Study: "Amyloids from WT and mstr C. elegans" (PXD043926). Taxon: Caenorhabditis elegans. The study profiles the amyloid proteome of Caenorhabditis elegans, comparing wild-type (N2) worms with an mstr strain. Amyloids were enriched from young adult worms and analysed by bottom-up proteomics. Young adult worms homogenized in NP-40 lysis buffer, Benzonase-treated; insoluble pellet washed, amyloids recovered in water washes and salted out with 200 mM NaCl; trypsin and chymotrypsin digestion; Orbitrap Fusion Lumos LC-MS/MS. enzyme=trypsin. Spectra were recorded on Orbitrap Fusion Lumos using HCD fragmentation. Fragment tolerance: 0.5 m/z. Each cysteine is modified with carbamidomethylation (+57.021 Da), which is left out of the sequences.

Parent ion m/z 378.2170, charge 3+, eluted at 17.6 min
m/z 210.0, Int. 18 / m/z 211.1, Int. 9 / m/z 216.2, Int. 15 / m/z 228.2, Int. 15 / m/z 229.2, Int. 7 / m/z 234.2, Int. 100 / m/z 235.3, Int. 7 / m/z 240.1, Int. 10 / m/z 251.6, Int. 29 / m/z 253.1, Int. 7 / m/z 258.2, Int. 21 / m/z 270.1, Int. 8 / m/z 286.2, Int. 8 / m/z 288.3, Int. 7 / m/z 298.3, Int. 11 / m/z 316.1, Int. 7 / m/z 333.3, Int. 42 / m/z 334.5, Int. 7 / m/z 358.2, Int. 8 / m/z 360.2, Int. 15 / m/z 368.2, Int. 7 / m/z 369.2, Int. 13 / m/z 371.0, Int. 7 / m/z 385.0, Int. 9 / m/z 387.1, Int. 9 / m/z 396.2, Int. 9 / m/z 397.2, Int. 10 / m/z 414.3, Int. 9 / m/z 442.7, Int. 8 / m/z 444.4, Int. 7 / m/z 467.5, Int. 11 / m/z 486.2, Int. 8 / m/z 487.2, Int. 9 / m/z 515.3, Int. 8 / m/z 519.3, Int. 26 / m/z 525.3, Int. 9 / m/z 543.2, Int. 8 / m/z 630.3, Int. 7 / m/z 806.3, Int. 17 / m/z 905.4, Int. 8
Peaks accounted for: 234.2 -> y(2) +SK, 333.3 -> y(3) +V, 519.3 -> y(4) +W, 806.3 -> y(7) +GTE, 228.2 -> b(2) +VK, 216.2 -> y(2)-H2O, 630.3 -> y(5)-H2O, 444.4 -> y(8)-H2O++
Leading candidate: VKVGTEWVSK (high)
Modified residues: none; Elemental formula: C52H85N13O15; Theoretical neutral mass: 1131.6288 Da; Precursor mass error: +0.3 ppm; Bond coverage: 5 of 9; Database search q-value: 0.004; Measured neutral mass: 1131.629 Da